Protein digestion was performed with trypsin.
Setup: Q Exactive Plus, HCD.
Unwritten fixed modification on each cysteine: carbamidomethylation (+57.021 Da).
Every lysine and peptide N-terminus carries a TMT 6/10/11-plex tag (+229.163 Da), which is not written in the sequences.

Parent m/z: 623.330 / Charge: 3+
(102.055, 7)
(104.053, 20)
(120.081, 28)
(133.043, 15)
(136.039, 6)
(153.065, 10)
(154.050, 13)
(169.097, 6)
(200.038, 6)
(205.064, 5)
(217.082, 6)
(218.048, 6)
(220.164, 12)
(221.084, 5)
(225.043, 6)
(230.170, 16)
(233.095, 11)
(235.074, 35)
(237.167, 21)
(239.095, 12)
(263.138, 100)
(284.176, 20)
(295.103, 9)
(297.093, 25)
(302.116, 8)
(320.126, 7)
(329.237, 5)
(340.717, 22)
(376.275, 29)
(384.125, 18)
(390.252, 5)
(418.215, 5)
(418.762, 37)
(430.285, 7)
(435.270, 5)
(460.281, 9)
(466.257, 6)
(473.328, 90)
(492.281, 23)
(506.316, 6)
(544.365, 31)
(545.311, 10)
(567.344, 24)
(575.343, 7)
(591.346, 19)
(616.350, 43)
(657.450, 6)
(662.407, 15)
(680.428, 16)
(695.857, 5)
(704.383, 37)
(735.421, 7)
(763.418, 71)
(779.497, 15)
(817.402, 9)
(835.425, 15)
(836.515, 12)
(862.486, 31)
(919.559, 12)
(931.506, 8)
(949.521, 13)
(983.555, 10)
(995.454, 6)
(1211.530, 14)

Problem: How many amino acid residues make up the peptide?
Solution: Residue count: 12.

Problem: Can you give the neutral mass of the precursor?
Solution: (m/z − 1.00728) × 3 = 1866.968 Da.

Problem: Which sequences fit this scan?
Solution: TMLEMCSEIAPK (very high, 99%)

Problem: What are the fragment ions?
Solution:
y2+ 473.328
b4+ 704.383
y3+ 544.365
y1+ 376.275
y2++ 237.167
immonium M 104.053
intact tag 230.170
b5+ 835.425
immonium C(cam) 133.043
b8+ 1211.530
b3+ 575.343
immonium E 102.055
y4+ 657.450
b6+ 995.454

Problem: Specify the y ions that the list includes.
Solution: y1, y2, y3 and y4.

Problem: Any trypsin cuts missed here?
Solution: Missed cleavages: none.

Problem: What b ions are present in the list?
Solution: b3, b4, b5, b6 and b8.